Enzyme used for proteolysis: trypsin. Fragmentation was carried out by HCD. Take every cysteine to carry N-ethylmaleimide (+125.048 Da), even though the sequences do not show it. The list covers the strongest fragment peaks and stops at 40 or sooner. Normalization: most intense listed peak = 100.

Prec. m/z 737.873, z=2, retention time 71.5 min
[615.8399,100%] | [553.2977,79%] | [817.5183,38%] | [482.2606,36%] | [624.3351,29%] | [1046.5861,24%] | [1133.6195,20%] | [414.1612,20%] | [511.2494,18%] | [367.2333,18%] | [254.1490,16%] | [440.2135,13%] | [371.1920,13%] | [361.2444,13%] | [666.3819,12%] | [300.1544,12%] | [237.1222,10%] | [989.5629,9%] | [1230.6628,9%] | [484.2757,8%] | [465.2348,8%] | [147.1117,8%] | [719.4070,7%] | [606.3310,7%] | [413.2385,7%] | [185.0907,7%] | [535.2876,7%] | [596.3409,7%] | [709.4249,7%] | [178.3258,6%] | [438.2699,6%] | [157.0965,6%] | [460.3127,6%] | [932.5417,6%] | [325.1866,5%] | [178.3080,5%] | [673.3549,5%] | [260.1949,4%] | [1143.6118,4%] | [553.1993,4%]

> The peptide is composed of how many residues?
14 residues long.

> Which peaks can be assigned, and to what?
147.1117 [y1], 260.1949 [y2], 361.2444 [y3], 414.1612 [int. PSGGD], 460.3127 [y4], 615.8399 [y12++], 673.3549 [y13++], 817.5183 [y7], 932.5417 [y8], 989.5629 [y9], 1046.5861 [y10], 1133.6195 [y11], 1230.6628 [y12]

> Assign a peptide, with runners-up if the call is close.
EDPSGGDPFLVTLK
Reliability: 0.99

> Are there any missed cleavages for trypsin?
No, none.

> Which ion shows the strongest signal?
Peak m/z 615.8399 -> y12++: the last 12 residues (PSGGDPFLVTLK), charge 2+.

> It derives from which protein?
BY PROTMAP: gi|472583395|gb|EMS21038.1| MFS multidrug transporter [Rhodosporidium toruloides NP11] (FGENESH: predicted gene_9.136, A0A0K3CGU9, Rhodotorula toruloides), residues 102 to 115.